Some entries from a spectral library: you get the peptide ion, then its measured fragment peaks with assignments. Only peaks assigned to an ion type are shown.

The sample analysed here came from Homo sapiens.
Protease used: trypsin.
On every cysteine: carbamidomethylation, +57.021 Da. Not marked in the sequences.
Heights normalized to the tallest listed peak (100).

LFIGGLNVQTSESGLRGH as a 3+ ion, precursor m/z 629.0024
156.077	8	y_1
186.124	23	int NV-CO
214.119	7	int NV
228.134	21	int LN
233.165	100	a_2
261.160	56	b_2
342.176	13	int NVQ
539.304	10	y_5
626.340	17	y_6
755.376	10	y_7
756.380	17	y_15(2+)
804.409	11	y_16-NH3(2+)
812.926	14	y_16(2+)
842.410	26	y_8
943.458	37	y_9
1053.503	8	y_10-H2O
1054.495	11	y_10-NH3
1071.518	37	y_10
1170.578	14	y_11
1284.621	8	y_12
Assignment confidence: 99%

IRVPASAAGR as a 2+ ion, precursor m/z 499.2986
70.066	58	immonium P
72.082	13	immonium V
86.097	60	immonium L/I
112.087	18	immonium R-NH3
158.093	24	y_1-NH3
175.119	43	y_1
215.114	16	y_2-NH3
253.166	100	b_2-NH3
270.192	40	b_2
355.199	21	int VPAS
629.336	88	y_7
695.418	13	b_7
728.405	59	y_8
766.452	12	b_8
823.473	13	b_9
Assignment confidence: 99%

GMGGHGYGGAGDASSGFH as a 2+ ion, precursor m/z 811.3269
120.081	9	immonium F
156.077	100	y_1
303.145	9	y_2
360.167	10	y_3
412.174	20	a_5
440.170	24	b_5
447.195	13	y_4
497.189	15	b_6
534.229	8	y_5
605.267	14	y_6
632.261	9	a_7
642.248	6	b_7-H2O
660.260	25	b_7
717.286	12	b_8
777.314	8	y_8
802.319	20	precursor-H2O(2+)
845.334	8	b_10
905.368	7	y_10
962.392	20	y_11
1017.388	12	b_12
1125.458	9	y_12
1164.454	6	y_13-H2O
1182.484	23	y_13
1319.489	7	b_16
1438.580	7	a_17
1466.600	12	b_17
Assignment confidence: 99%

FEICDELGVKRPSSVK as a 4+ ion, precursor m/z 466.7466
129.102	46	y_1-H2O
130.087	25	y_1-NH3
133.043	18	immonium C(cam)
147.113	25	y_1
245.077	13	int DE
249.124	82	a_2
274.122	12	int IC
276.064	18	int CD
277.119	54	b_2
389.151	7	int ICD
401.255	8	y_7(2+)
405.108	26	int CDE
479.295	57	y_9(2+)
492.261	24	y_13(3+)
517.299	8	y_5
529.951	9	y_14(3+)
535.838	37	y_10(2+)
591.357	15	y_11-H2O(2+)
600.357	27	y_11(2+)
657.873	57	y_12(2+)
673.400	10	y_6
728.883	12	y_13-H2O(2+)
729.378	21	y_13-NH3(2+)
737.887	100	y_13(2+)
801.489	10	y_7
957.584	14	y_9
Assignment confidence: 99%

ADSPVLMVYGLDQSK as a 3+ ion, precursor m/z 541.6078
129.102	15	y_1-H2O
136.076	100	immonium Y
159.076	13	a_2
169.133	16	int PV-CO
187.071	16	b_2
197.129	14	int PV
221.092	6	int YG
234.144	10	y_2
284.160	9	int SPV
310.212	13	int PVL
345.176	13	y_3-NH3
362.202	12	y_3
397.243	7	int SPVL
470.225	7	b_5
477.229	23	y_4
565.297	11	b_6-H2O
583.309	14	b_6
590.315	11	y_5
647.335	70	y_6
696.341	11	b_7-H2O
714.350	10	b_7
810.400	54	y_7
909.471	11	y_8
Assignment confidence: 99%